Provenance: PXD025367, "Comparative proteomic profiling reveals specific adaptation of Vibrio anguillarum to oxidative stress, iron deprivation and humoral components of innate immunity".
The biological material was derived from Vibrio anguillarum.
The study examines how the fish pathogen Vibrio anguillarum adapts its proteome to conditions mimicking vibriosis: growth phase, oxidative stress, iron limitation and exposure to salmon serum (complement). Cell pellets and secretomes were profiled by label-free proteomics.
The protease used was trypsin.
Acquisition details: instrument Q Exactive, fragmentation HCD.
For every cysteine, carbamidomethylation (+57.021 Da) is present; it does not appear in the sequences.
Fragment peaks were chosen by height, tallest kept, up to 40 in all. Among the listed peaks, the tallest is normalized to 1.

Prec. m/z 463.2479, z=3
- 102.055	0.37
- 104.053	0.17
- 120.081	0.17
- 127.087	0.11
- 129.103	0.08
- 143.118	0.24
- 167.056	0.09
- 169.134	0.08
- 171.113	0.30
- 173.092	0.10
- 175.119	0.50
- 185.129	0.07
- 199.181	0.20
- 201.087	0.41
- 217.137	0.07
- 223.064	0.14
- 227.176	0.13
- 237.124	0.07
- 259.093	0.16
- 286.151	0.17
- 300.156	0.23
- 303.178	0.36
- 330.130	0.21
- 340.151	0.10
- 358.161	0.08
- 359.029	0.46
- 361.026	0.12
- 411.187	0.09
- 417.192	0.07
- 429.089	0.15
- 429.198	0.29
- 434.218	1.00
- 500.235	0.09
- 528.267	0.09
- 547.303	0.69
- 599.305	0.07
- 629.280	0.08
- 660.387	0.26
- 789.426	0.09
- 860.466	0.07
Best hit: VAEEVAELLMQR, likely or VAEEVAELIMQR, long shot
Leucine and isoleucine cannot be told apart here.
Neutral mass: 1386.722 Da
Marked peaks (best match): imm. E (102.055), imm. M (104.053), a2+ (143.118), b2+ (171.113), int(AE-CO) (173.092), y1+ (175.119), int(LL-CO) (199.181), int(AE) (201.087), int(LL) (227.176), int(EE) (259.093), y2-NH3+ (286.151), b3+ (300.156), y2+ (303.178), int(AEE) (330.130), int(EEV-H2O) (340.151), int(EEV) (358.161), b4-H2O+ (411.187), y3-NH3+ (417.192), b4+ (429.198), y3+ (434.218), b5+ (528.267), y4+ (547.303), b6+ (599.305), y5+ (660.387), y6+ (789.426), y7+ (860.466)